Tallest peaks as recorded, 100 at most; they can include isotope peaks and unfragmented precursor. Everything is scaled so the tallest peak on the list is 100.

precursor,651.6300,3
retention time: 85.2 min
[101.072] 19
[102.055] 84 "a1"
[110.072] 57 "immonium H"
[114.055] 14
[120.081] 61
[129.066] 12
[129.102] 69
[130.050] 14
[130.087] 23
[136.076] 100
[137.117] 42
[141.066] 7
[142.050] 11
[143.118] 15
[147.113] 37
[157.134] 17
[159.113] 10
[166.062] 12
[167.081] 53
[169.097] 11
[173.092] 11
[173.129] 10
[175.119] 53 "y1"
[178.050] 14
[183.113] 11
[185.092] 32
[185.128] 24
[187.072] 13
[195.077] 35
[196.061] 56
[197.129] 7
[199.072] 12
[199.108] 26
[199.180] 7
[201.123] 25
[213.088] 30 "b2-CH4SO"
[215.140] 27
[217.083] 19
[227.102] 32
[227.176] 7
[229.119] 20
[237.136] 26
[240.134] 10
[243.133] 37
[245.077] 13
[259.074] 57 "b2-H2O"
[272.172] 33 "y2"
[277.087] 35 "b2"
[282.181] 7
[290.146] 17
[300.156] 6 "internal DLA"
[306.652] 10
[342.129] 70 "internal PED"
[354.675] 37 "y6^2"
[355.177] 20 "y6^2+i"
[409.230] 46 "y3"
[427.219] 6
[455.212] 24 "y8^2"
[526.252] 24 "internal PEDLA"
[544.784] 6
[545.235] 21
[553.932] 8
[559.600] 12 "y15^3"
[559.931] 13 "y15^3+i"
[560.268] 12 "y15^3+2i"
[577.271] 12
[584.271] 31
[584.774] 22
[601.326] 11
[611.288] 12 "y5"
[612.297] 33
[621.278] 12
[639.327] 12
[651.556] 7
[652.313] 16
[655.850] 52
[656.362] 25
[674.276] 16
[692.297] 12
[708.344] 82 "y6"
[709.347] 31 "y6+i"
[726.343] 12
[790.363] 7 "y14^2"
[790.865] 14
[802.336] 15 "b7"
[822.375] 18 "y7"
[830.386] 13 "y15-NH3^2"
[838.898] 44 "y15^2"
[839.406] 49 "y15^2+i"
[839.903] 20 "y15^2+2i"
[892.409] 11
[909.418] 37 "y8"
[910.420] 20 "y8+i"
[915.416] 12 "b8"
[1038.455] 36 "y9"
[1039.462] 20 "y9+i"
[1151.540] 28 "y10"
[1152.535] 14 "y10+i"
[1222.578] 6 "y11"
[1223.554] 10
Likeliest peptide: EM[Oxidation]PEDLALESNPSDHPR
Probability correct: 99%
PTMs: oxidation on M2
Formula: C80H125N23O32S
Calculated mass: 1951.8582 Da
Bonds covered: 12 of 16
From protein: Cyclin-Y-like protein 1 (CCNYL1, Q8N7R7)
Protein's organism: Homo sapiens
Measured neutral mass: 1951.868 Da
Order not shown by the fragments: E1-M2, E4-L6, S13-D14

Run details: Species of origin: Homo sapiens. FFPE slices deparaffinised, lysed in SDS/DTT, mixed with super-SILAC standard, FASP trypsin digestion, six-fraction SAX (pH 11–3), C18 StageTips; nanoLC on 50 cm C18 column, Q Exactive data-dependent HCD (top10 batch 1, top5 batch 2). Sample details: material: formalin-fixed paraffin-embedded tumor tissue; clinical group: diffuse large B-cell lymphoma; mixed: patient tumor and super-SILAC cell line standard; extract: tryptic peptides, strong anion exchange fractionation. The peptides result from digestion with trypsin. Which fragmentation method? HCD.